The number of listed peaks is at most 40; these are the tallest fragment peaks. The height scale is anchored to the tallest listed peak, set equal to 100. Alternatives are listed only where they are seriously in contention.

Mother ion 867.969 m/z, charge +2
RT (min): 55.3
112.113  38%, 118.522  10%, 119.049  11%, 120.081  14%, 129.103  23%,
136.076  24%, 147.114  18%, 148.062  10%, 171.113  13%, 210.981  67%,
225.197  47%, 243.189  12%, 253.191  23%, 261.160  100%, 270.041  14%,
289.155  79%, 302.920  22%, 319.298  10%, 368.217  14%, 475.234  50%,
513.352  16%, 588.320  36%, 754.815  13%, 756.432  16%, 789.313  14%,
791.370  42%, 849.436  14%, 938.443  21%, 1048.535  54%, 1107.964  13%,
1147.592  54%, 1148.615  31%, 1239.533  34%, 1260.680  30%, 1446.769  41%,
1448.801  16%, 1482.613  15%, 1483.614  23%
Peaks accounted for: 147.11 [y1], 513.35 [y4], 756.43 [y6], 1048.54 [y8], 1147.59 [y9], 1260.68 [y10], 1446.77 [y11], 289.16 [b2], 475.23 [b3], 588.32 [b4], 129.10 [y1-18], 261.16 [a2], 136.08 [imm Y]
Potential peptides:
* [+26.0157]-YVWLVYEQDRPLK (confidence 0.85)
* none of these (confidence 0.15)
Backbone bonds with an ion: 7 of 12; Precursor neutral mass: 1733.923 Da; Order not fixed by the main ion series: Y1-V2, Y6-E7, Q8-D9, R10-L12

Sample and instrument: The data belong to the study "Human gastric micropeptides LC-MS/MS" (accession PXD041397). Species of origin: Homo sapiens. Cleavage enzyme: trypsin. The data come from Orbitrap Fusion Lumos.